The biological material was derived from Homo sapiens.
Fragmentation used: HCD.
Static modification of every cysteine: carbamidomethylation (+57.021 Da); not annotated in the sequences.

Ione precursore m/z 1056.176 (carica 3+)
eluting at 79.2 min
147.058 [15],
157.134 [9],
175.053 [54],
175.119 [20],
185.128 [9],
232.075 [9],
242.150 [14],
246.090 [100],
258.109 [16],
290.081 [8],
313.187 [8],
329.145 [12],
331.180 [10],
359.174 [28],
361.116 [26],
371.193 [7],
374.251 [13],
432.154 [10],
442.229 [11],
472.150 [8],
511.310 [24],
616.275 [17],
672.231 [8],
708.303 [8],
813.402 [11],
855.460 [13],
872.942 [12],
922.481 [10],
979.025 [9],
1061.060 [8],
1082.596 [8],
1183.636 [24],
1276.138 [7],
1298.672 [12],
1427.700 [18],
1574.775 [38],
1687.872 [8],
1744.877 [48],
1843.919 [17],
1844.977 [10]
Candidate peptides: {"(carb)-MALQEACEAYLVGLFEDTNLCAIHAKR": 0.99}
Calculated mass: 3165.5046 Da | Matched intensity: 89% | Backbone bonds with an ion: 17 of 26 | Protein: Histone H3.1 (H3C1, P68431) | Protein positions: 91-117
Explained peaks:
a1 147.058
internal AL-CO 157.134
b1 175.053
y1 175.119
internal AL 185.128
internal AC 232.075
internal LQ 242.150
b2 246.090
internal QE 258.109
internal CE 290.081
internal ALQ 313.187
internal QEA 329.145
a3 331.180
b3 359.174
internal EAC 361.116
internal LQE 371.193
y3 374.251
internal ACEA 432.154
internal ALQE 442.229
y4 511.310
b5 616.275
y7 855.460
y15²⁺ 872.942
y16²⁺ 922.481
y17²⁺ 979.025
y9 1082.596
y10 1183.636
y11 1298.672
y12 1427.700
y13 1574.775
y14 1687.872
y15 1744.877